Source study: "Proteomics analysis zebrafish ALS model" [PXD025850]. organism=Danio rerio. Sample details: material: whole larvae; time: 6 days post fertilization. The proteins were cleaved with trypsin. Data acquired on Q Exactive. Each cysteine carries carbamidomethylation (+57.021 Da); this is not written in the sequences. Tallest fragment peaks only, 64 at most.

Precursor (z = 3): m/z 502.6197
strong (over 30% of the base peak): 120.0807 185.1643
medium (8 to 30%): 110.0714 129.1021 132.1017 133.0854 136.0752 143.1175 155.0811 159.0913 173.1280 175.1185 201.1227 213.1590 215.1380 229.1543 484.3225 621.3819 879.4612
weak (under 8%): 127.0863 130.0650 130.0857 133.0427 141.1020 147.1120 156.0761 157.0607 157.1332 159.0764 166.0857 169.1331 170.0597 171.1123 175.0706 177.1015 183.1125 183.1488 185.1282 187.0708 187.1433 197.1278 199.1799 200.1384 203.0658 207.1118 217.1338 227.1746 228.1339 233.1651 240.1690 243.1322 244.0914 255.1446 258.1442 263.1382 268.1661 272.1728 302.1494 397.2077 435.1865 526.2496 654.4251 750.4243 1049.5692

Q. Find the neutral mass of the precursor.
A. With 1.00728 as the proton mass, (m/z − 1.00728) × 3 = 1504.837 Da.

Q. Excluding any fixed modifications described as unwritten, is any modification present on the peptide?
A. No, nothing to report.

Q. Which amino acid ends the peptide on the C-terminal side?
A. Arginine, i.e. R.

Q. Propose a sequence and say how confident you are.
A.
  VLFPGIEEHPVLR 0.99

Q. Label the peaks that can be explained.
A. y1 at 175.1185; y4 at 484.3225; y5 at 621.3819; y6 at 750.4243; y7 at 879.4612; y9 at 1049.5692; b2 at 213.1590; a2 at 185.1643; internal-PG-CO at 127.0863; internal-GI-CO at 143.1175; internal-PG at 155.0811; internal-PV-CO at 169.1331; internal-GI at 171.1123; internal-PV at 197.1278; internal-IE-CO at 215.1380; internal-IE at 243.1322; internal-PGI at 268.1661; internal-FPG at 302.1494; internal-PGIE at 397.2077; internal-PGIEE at 526.2496; imm(H) at 110.0714; imm(F) at 120.0807